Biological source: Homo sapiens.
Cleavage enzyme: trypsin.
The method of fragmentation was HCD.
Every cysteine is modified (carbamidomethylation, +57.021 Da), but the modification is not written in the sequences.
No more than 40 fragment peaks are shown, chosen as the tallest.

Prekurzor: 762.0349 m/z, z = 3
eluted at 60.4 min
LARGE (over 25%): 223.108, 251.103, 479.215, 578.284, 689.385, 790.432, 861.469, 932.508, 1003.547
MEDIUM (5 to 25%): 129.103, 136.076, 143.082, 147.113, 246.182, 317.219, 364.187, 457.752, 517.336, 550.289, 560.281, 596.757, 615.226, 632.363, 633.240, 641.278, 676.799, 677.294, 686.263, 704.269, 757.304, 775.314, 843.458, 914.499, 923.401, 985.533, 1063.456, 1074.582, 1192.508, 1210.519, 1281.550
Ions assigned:
147.113: y1
246.182: y2
317.219: y3
517.336: y5
632.363: y6
689.385: y7
790.432: y8
861.469: y9
932.508: y10
1003.547: y11
1074.582: y12
251.103: b2
364.187: b3
479.215: b4
578.284: b5
923.401: b8
1210.519: b11
1281.550: b12
129.103: y1-18
843.458: y9-18
914.499: y10-18
457.752: y10-18(2+)
985.533: y11-18
1063.456: b10-18
1192.508: b11-18
223.108: a2
550.289: a5
143.082: int. AA
136.076: immonium Y
Sequence: SYLDVSEEGTEAAAATGDSIAVK
Confidence: 99%
Modified residues: none; Molecular formula: C96H154N24O40; Calculated monoisotopic mass: 2283.0754 Da; Backbone bonds with an ion: 16 of 22; From protein: Serpin B11 (SERPINB11, Q96P15); Protein's organism: Homo sapiens; Measured neutral mass: 2283.083 Da; Residues the ladder does not order: S1-Y2, S6-E8, G9-E11, S19-I20